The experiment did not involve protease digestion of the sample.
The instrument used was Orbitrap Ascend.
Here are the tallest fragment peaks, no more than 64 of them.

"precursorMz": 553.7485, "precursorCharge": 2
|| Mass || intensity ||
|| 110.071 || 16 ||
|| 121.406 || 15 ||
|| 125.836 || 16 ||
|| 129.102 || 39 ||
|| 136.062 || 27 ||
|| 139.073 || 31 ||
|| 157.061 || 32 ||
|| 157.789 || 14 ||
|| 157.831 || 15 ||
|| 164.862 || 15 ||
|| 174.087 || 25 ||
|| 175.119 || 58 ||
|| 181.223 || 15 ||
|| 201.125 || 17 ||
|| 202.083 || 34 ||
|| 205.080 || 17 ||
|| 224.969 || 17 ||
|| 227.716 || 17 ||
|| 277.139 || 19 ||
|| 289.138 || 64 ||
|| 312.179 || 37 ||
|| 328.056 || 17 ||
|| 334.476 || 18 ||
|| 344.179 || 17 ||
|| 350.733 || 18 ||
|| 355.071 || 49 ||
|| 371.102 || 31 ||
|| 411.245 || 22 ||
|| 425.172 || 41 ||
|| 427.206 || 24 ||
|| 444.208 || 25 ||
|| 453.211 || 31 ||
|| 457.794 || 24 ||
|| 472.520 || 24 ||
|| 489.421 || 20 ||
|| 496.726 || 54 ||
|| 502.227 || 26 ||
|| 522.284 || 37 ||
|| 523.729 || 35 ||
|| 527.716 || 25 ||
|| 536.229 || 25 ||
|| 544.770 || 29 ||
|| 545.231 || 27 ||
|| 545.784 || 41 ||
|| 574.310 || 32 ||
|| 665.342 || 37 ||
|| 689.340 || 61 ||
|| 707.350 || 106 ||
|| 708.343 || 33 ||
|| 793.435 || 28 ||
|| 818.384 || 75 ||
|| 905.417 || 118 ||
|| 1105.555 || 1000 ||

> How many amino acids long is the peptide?
A total of 9 residues.

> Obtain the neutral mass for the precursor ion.
The value is 1105.482 Da, the product of (m/z − 1.00728) and 2.

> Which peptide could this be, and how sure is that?
NSSEDYVHR
Conf.: confident
Other contenders: none

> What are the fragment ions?
y7 (905.417), y6 (818.384), y5 (689.340), y1 (175.119), y8^2 (496.726), y2 (312.179), b2 (202.083), y4 (574.310), y7^2 (453.211), parent-NH3^2 (545.231), y7-H2O^2 (444.208), a2 (174.087), y3 (411.245), imm(H) (110.071)